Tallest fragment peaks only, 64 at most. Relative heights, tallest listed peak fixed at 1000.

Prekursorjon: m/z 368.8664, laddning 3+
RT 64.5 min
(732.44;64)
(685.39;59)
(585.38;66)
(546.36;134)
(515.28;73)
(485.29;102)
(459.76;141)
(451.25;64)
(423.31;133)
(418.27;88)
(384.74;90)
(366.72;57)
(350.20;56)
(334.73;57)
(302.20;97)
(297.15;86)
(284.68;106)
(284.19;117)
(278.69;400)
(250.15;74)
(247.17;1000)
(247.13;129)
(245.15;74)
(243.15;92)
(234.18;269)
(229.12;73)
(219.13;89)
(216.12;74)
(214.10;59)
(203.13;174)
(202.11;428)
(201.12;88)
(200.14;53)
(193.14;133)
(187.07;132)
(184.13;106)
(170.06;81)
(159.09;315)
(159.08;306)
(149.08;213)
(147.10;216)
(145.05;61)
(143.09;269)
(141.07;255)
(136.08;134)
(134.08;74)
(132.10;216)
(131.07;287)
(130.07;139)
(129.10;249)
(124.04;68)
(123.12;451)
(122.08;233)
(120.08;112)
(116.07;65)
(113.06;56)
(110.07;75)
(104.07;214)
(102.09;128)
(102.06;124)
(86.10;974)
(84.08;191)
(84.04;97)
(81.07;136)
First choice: GEWWKAKSL
Probability correct: 99%
Lower-ranked matches: nothing close
PTMs: none
Theoretical neutral mass: 1103.5764 Da
Share of listed intensity explained: 29%
Backbone bonds with an ion: 6 of 8
Protein match: Tyrosine-protein kinase Lyn (LYN, P07948)
Position in protein: 97-105
Taxon: Homo sapiens
Ions assigned:
imm(E-H2O): 84.04
imm(K-NH3): 84.08
imm(L/I): 86.10
imm(E): 102.06
y1: 132.10
a2: 159.08
imm(W): 159.09
b2: 187.07
y2-H2O: 201.12
y2: 219.13
y6(2+): 366.72
y4: 418.27
y7-NH3(2+): 451.25
y7(2+): 459.76
y8-H2O(2+): 515.28
y5: 546.36
y6: 732.44

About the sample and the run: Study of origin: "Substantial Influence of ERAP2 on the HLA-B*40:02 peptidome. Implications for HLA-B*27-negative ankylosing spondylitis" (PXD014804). Source species: Homo sapiens. Sample conditions: strain: HMy2.C1R transfected with HLA-B*40:02; material: B lymphoblastoid cells; extract: HLA class I-bound peptides (W6/32 immunoaffinity, acid elution). Which protease was used? None; the peptides were measured undigested. Fragment spectra were generated by HCD and measured on Q Exactive.